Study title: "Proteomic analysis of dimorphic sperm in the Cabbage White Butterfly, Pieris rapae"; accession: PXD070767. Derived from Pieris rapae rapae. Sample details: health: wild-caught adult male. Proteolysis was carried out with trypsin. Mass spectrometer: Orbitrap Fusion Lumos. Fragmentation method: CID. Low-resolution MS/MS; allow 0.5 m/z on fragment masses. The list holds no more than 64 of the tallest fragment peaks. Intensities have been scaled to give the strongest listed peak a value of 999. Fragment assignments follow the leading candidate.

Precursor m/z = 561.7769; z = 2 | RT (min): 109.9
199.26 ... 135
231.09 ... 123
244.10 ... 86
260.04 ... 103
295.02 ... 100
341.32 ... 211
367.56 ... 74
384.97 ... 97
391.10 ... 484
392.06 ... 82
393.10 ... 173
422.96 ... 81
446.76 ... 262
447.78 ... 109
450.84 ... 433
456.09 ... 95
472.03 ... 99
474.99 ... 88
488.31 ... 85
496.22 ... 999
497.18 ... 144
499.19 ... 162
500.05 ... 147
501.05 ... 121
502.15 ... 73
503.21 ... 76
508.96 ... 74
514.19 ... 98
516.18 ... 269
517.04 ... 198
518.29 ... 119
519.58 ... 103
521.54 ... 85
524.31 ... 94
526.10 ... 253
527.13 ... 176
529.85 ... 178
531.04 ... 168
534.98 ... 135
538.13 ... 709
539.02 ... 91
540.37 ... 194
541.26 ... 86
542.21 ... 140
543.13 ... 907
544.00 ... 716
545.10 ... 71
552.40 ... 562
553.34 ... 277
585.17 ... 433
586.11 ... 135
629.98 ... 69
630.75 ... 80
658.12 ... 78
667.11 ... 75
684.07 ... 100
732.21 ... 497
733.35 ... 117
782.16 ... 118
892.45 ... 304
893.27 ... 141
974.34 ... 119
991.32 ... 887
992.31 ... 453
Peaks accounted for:
- 231.09: y2
- 391.10: y3
- 538.13: y4
- 667.11: y5
- 782.16: y6
- 456.09: b4
- 585.17: b5
- 732.21: b6
- 991.32: b8
- 974.34: b8-NH3
- 552.40: precursor-H2O++
- 392.06: y3 13C
- 539.02: y4 13C
- 586.11: b5 13C
- 733.35: b6 13C
- 992.31: b8 13C
Proposed sequence: NLLDEFC(cam)VL
Conf.: 0.99
Other candidates: none found
Modified residues: carbamidomethylation on C7; Theoretical neutral mass: 1121.5427 Da; Order taken from the database: N1-L3